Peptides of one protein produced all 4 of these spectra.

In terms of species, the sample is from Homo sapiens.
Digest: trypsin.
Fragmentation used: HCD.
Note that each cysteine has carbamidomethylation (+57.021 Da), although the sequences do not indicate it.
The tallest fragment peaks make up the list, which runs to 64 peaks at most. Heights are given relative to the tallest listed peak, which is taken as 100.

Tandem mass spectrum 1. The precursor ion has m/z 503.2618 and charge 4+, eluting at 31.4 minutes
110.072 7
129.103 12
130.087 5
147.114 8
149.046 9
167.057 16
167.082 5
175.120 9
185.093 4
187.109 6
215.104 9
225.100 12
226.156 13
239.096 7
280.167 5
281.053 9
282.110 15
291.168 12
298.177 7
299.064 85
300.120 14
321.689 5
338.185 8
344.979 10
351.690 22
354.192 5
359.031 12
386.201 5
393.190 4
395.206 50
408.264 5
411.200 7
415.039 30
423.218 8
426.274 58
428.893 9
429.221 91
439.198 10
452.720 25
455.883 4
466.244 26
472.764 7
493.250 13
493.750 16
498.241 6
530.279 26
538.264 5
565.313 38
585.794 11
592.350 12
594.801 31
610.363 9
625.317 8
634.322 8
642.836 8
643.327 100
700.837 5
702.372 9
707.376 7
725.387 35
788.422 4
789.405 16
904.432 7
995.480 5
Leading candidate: KPSLPSDPQ[Deamidated]DRPGTLEGSK (0.99)
Assigned peaks:
110.072 7 unknown
129.103 12 y1-H2O
130.087 5 y1-NH3
147.114 8 y1
149.046 9 unknown
167.057 16 unknown
167.082 5 PS-H2O internal
175.120 9 unknown
185.093 4 PS internal
187.109 6 unknown
215.104 9 unknown
225.100 12 unknown
226.156 13 b2
239.096 7 unknown
280.167 5 PSL-H2O internal
281.053 9 unknown
282.110 15 PSD-H2O internal
291.168 12 y3
298.177 7 PSL internal
299.064 85 unknown
300.120 14 PSD internal
321.689 5 unknown
338.185 8 unknown
344.979 10 unknown
351.690 22 unknown
354.192 5 b7-H2O^2
359.031 12 unknown
386.201 5 y8-NH3^2
393.190 4 unknown
395.206 50 unknown
408.264 5 b4-H2O
411.200 7 unknown
415.039 30 unknown
423.218 8 unknown
426.274 58 b4
428.893 9 unknown
429.221 91 y12^3
439.198 10 unknown
452.720 25 unknown
455.883 4 unknown
466.244 26 unknown
472.764 7 y9^2
493.250 13 b14^3
493.750 16 unknown
498.241 6 unknown
530.279 26 y10^2
538.264 5 unknown
565.313 38 unknown
585.794 11 y11-H2O^2
592.350 12 b6-H2O
594.801 31 y11^2
610.363 9 b6
625.317 8 unknown
634.322 8 y12-H2O^2
642.836 8 unknown
643.327 100 y12^2
700.837 5 y13^2
702.372 9 unknown
707.376 7 b7-H2O
725.387 35 b7
788.422 4 y8
789.405 16 unknown
904.432 7 unknown
995.480 5 unknown

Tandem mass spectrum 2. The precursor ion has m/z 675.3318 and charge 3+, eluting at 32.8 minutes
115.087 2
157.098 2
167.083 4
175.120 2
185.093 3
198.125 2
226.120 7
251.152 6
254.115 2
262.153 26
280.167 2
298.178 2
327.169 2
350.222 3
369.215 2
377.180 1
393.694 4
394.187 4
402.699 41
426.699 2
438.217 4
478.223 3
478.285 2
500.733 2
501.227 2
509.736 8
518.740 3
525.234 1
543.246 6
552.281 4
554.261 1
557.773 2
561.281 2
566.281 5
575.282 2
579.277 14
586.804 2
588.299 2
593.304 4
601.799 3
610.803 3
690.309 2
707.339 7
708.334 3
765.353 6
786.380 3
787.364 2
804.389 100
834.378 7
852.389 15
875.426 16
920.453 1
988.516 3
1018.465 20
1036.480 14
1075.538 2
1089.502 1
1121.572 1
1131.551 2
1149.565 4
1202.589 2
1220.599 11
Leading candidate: LHVQN[Deamidated]GDSPSLAPQTTDSR (0.95)
Assigned peaks:
115.087 2 unknown
157.098 2 SP-CO internal
167.083 4 SP-H2O internal
175.120 2 y1
185.093 3 SP internal
198.125 2 PQ-CO internal
226.120 7 PQ internal
251.152 6 b2
254.115 2 unknown
262.153 26 y2
280.167 2 PSL-H2O internal
298.178 2 PSL internal
327.169 2 PQT internal
350.222 3 b3
369.215 2 PSLA internal
377.180 1 y3
393.694 4 y7-H2O^2
394.187 4 y7-NH3^2
402.699 41 y7^2
426.699 2 b8^2
438.217 4 y8^2
478.223 3 y4
478.285 2 b4
500.733 2 unknown
501.227 2 unknown
509.736 8 b10-H2O^2
518.740 3 b10^2
525.234 1 unknown
543.246 6 PQTTD internal
552.281 4 unknown
554.261 1 unknown
557.773 2 unknown
561.281 2 unknown
566.281 5 b11-H2O^2
575.282 2 b11^2
579.277 14 y5
586.804 2 y11^2
588.299 2 unknown
593.304 4 b5
601.799 3 b12-H2O^2
610.803 3 b12^2
690.309 2 y6-NH3
707.339 7 y6
708.334 3 unknown
765.353 6 b7
786.380 3 y7-H2O
787.364 2 y7-NH3
804.389 100 y7
834.378 7 b8-H2O
852.389 15 b8
875.426 16 y8
920.453 1 unknown
988.516 3 y9
1018.465 20 b10-H2O
1036.480 14 b10
1075.538 2 y10
1089.502 1 unknown
1121.572 1 a11
1131.551 2 b11-H2O
1149.565 4 b11
1202.589 2 b12-H2O
1220.599 11 b12

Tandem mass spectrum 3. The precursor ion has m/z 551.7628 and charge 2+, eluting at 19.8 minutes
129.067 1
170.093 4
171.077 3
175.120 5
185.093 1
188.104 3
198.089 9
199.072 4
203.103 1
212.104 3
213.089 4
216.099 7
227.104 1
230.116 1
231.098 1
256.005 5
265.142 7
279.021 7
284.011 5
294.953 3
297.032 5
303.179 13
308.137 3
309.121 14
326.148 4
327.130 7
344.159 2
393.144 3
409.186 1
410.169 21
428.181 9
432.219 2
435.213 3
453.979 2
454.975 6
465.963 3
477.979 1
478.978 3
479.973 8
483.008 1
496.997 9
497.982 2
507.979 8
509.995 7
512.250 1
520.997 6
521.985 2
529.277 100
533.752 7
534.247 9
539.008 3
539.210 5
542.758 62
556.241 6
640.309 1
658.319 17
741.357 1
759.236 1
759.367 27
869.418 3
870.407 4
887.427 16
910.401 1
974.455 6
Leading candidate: QSQTEPEGAR (0.99)
Assigned peaks:
129.067 1 GA internal
170.093 4 unknown
171.077 3 unknown
175.120 5 y1
185.093 1 unknown
188.104 3 a2
198.089 9 b2-H2O
199.072 4 b2-NH3
203.103 1 TE-CO internal
212.104 3 QT-H2O internal
213.089 4 TE-H2O internal
216.099 7 b2
227.104 1 EP internal
230.116 1 QT internal
231.098 1 TE internal
256.005 5 unknown
265.142 7 y5^2
279.021 7 unknown
284.011 5 unknown
294.953 3 unknown
297.032 5 unknown
303.179 13 y3
308.137 3 unknown
309.121 14 unknown
326.148 4 b3-H2O
327.130 7 b3-NH3
344.159 2 b3
393.144 3 unknown
409.186 1 unknown
410.169 21 unknown
428.181 9 b4-NH3
432.219 2 y4
435.213 3 y8-H2O^2
453.979 2 unknown
454.975 6 unknown
465.963 3 unknown
477.979 1 unknown
478.978 3 unknown
479.973 8 unknown
483.008 1 unknown
496.997 9 unknown
497.982 2 unknown
507.979 8 unknown
509.995 7 unknown
512.250 1 y5-NH3
520.997 6 unknown
521.985 2 unknown
529.277 100 y5
533.752 7 unknown
534.247 9 unknown
539.008 3 unknown
539.210 5 unknown
542.758 62 prec-H2O^2
556.241 6 b5-H2O
640.309 1 y6-H2O
658.319 17 y6
741.357 1 y7-H2O
759.236 1 unknown
759.367 27 y7
869.418 3 y8-H2O
870.407 4 y8-NH3
887.427 16 y8
910.401 1 b9-H2O
974.455 6 y9

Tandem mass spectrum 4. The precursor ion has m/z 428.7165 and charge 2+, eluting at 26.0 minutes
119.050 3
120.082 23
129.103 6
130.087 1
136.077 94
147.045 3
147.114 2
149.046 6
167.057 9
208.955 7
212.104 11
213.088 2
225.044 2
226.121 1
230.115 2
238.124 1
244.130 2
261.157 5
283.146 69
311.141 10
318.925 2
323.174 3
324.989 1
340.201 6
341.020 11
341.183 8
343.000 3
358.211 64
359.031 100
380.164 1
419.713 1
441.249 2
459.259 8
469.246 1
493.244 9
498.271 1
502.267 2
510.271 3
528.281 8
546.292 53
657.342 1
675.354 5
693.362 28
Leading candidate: YFSTPNK (0.99)
Assigned peaks:
119.050 3 unknown
120.082 23 imm(F)
129.103 6 y1-H2O
130.087 1 y1-NH3
136.077 94 imm(Y)
147.045 3 unknown
147.114 2 y1
149.046 6 unknown
167.057 9 unknown
208.955 7 unknown
212.104 11 PN internal
213.088 2 unknown
225.044 2 unknown
226.121 1 unknown
230.115 2 unknown
238.124 1 unknown
244.130 2 y2-NH3
261.157 5 y2
283.146 69 a2
311.141 10 b2
318.925 2 unknown
323.174 3 unknown
324.989 1 unknown
340.201 6 y3-H2O
341.020 11 unknown
341.183 8 y3-NH3
343.000 3 unknown
358.211 64 y3
359.031 100 unknown
380.164 1 b3-H2O
419.713 1 prec-H2O^2
441.249 2 y4-H2O
459.259 8 y4
469.246 1 unknown
493.244 9 unknown
498.271 1 unknown
502.267 2 unknown
510.271 3 unknown
528.281 8 y5-H2O
546.292 53 y5
657.342 1 unknown
675.354 5 y6-H2O
693.362 28 y6

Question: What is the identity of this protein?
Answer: Probable G-protein coupled receptor 156 (GPR156, Q8NFN8).

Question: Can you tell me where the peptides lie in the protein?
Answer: YFSTPNK (331-337), LHVQNGDSPSLAPQTTDSR (635-653), KPSLPSDPQDRPGTLEGSK (661-679), QSQTEPEGAR (680-689).

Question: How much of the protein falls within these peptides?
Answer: 7% coverage, from 55 of 814 residues.